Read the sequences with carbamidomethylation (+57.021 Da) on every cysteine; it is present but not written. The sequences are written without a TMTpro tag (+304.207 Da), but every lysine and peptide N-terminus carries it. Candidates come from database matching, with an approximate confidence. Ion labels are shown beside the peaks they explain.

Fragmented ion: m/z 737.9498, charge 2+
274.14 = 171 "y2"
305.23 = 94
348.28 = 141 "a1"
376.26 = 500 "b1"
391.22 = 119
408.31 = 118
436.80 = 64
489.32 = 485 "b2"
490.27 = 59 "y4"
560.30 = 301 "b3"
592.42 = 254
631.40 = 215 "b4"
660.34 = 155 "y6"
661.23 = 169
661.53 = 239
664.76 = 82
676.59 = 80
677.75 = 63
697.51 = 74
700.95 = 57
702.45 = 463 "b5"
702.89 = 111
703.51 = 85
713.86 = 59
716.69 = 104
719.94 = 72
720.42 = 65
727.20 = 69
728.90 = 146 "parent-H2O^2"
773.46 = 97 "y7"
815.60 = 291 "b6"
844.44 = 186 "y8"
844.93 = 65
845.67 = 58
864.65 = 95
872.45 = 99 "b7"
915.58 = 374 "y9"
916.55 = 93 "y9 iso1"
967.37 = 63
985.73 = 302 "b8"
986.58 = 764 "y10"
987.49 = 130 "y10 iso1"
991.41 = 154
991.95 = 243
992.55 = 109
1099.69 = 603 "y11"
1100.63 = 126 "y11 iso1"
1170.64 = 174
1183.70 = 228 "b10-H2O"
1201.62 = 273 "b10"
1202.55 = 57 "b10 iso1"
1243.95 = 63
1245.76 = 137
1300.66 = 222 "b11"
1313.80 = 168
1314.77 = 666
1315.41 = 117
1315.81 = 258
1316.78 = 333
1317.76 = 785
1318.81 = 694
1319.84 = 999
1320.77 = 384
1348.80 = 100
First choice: AIAAALGLSEVR (high, 99%)
PTMs: only the fixed ones; Mass error: +0.7 ppm; Matched intensity: 46%; From protein: Arginine deiminase (arcA, A0A291QI64); Location: 319-330; Protein's organism: Streptomyces formicae; Precursor neutral mass: 1473.885 Da

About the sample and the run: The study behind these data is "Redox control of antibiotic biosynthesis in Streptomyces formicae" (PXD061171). The sample comes from Streptomyces formicae. Protease used: trypsin. Precursors were fragmented using CID; instrument: Orbitrap Eclipse. Fragments were measured at unit resolution, so match them within 0.5 m/z.